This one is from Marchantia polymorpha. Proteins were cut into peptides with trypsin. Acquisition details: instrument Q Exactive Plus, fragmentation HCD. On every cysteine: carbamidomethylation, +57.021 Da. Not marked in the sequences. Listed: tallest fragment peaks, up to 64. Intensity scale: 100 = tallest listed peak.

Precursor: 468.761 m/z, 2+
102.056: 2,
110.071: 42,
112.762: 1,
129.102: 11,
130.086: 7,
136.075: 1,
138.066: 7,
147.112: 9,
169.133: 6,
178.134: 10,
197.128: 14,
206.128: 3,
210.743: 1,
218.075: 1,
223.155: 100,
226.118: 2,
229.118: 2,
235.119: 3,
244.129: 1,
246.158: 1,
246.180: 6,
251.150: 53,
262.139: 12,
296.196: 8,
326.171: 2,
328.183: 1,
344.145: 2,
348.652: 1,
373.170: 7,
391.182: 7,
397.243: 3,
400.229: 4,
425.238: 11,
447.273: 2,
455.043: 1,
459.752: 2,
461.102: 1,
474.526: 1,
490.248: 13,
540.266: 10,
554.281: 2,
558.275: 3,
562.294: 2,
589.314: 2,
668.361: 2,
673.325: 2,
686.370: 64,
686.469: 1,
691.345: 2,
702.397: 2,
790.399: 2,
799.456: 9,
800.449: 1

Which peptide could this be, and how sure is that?
HIPVVEDK 99%

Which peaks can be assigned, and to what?
y1 = 147.112, y2 = 262.139, y3 = 391.182, y4 = 490.248, y5 = 589.314, y6 = 686.370, y7 = 799.456, y7++ = 400.229, b2 = 251.150, b4 = 447.273, b7 = 790.399, y1-H2O = 129.102, y1-NH3 = 130.086, y2-H2O = 244.129, y3-H2O = 373.170, y6-H2O = 668.361, a2 = 223.155, parent-H2O++ = 459.752, int(PV-CO) = 169.133, int(PV) = 197.128, int(VE) = 229.118, int(PVV) = 296.196, int(VVE) = 328.183, int(VED) = 344.145, int(PVVE) = 425.238, int(PVVED) = 540.266, imm(E) = 102.056, imm(H) = 110.071

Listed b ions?
b2, b4 and b7.